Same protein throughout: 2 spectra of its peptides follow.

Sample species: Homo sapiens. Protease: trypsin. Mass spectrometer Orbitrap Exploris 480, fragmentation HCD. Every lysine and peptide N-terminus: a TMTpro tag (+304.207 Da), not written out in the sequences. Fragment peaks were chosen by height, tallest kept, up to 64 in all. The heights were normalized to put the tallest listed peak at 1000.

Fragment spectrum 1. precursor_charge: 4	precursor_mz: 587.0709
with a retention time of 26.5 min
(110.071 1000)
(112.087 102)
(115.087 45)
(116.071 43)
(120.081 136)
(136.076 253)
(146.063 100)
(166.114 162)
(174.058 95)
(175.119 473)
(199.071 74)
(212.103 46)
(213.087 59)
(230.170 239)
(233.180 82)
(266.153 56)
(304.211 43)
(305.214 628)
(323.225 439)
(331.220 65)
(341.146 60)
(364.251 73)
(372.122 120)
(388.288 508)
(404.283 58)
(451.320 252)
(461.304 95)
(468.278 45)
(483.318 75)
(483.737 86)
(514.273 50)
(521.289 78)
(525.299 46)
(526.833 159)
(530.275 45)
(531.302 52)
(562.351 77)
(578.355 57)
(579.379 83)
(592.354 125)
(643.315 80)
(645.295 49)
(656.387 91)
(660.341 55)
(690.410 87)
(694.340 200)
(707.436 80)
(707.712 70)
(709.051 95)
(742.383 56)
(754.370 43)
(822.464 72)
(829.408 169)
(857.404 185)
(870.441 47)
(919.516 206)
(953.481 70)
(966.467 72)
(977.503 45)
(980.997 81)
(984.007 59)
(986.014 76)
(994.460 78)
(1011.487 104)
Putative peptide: VKESMQM[Oxidation]QVEAERR [high, 90%]; alternatively VKESM[Oxidation]QMQVEAERR [very low, 5%]
Assignments, assuming the first:
- intact tag, 305.214
- y1, 175.119
- y2²⁺, 166.114
- b4²⁺, 526.833
- b5²⁺, 592.354
- immonium R-NH3, 112.087
- b6²⁺, 656.387
- y5-NH3, 643.315
- b3²⁺, 483.318
- y2, 331.220
- b1, 404.283
- y4²⁺, 266.153
- y6-NH3, 742.383
- y5, 660.341
- y4, 531.302
- y4-NH3, 514.273
- y7-NH3, 870.441

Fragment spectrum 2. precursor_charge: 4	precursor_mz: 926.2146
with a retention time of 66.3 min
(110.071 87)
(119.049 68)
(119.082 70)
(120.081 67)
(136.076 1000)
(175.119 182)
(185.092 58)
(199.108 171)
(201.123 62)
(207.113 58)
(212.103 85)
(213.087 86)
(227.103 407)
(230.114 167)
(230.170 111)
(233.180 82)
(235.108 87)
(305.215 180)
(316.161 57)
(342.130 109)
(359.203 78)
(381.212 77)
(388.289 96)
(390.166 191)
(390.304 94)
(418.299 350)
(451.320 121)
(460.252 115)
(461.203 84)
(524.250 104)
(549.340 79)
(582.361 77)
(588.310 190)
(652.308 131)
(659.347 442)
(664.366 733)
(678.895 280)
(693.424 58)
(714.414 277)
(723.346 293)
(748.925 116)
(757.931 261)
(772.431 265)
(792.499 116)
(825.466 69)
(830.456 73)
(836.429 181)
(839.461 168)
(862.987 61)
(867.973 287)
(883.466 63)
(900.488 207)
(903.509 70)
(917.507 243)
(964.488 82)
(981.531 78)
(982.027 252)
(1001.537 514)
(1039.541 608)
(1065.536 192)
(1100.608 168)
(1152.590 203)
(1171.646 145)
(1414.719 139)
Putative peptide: IMDPYKASYGVEDPEYAVTQLAQTTM[Oxidation]R [very high, 99%]
Assignments:
- immonium Y, 136.076
- b3, 664.366
- b13²⁺, 1039.541
- y9-CH4SO, 1001.537
- y6-CH4SO, 659.347
- PE internal, 227.103
- b1, 418.299
- y6, 723.346
- b10²⁺, 867.973
- b6²⁺, 678.895
- b7²⁺, 714.414
- y7-CH4SO, 772.431
- b8²⁺, 757.931
- b12²⁺, 982.027
- b11²⁺, 917.507
- y8-CH4SO, 900.488
- b15²⁺, 1152.590
- y9, 1065.536
- PEY internal, 390.166
- y5-CH4SO, 588.310
- y1, 175.119
- y7, 836.429
- intact tag, 305.215
- PE-CO internal, 199.108
- y10-CH4SO, 1100.608
- b9²⁺, 839.461
- TQ internal, 230.114
- y11-CH4SO, 1171.646
- y5, 652.308
- b8-H2O²⁺, 748.925
- y4-CH4SO, 460.252
- EDP internal, 342.130
- y4, 524.250
- a1, 390.304
- YA internal, 235.108
- DP internal, 213.087
- y3²⁺, 212.103
- PEYA internal, 461.203
- y8, 964.488
- b2, 549.340
- y3-CH4SO, 359.203
- b9-H2O²⁺, 830.456
- VT internal, 201.123
- PYK internal, 693.424
- DP-CO internal, 185.092
- YA-CO internal, 207.113

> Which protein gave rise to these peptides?
Stomatin-like protein 2, mitochondrial (STOML2, Q9UJZ1).

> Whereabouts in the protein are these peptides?
IMDPYKASYGVEDPEYAVTQLAQTTMR (109-135), VKESMQMQVEAERR (186-199).

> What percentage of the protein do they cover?
Of the 356 residues in the protein, the peptides cover 41, or 12%.